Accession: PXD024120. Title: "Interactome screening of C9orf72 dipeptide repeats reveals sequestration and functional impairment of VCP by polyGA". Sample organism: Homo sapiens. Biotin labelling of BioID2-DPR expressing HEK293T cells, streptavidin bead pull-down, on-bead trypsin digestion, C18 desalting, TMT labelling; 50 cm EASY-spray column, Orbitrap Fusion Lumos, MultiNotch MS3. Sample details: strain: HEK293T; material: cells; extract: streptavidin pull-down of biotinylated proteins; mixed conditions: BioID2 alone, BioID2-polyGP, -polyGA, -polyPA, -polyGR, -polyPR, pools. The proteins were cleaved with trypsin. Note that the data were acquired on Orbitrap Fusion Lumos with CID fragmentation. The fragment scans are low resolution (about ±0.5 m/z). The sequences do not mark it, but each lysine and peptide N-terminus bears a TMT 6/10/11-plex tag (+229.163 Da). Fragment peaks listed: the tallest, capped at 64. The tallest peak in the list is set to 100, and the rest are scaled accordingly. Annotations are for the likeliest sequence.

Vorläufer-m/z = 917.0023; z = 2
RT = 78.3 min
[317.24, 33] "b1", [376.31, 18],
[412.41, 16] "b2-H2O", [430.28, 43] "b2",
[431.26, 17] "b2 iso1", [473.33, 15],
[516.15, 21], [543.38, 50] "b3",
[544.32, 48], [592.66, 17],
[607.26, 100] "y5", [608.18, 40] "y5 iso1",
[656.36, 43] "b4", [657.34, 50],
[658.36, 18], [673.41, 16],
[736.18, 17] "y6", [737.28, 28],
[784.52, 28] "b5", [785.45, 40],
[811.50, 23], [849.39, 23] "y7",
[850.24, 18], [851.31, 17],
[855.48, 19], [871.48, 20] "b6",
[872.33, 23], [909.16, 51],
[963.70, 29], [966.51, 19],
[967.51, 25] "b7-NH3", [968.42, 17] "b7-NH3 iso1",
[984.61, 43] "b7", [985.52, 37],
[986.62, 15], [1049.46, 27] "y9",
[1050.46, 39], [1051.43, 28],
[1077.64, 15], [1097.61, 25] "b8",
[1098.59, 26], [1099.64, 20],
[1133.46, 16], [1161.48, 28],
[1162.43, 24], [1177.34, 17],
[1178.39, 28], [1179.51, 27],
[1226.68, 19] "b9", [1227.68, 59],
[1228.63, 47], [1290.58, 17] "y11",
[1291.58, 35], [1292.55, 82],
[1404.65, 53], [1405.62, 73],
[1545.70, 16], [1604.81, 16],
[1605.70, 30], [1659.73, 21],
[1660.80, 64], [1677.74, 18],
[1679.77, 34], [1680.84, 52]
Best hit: SILLQSLIEGMEDR
Match probability: 99%
Mods: only the fixed ones
Chemical formula: C76[13C]4H138N19[15N]O26S
Calculated monoisotopic mass: 1831.9916 Da
Precursor mass error: -0.9 ppm
Bond coverage: 9 of 13
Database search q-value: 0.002
Order taken from the database: G10-R14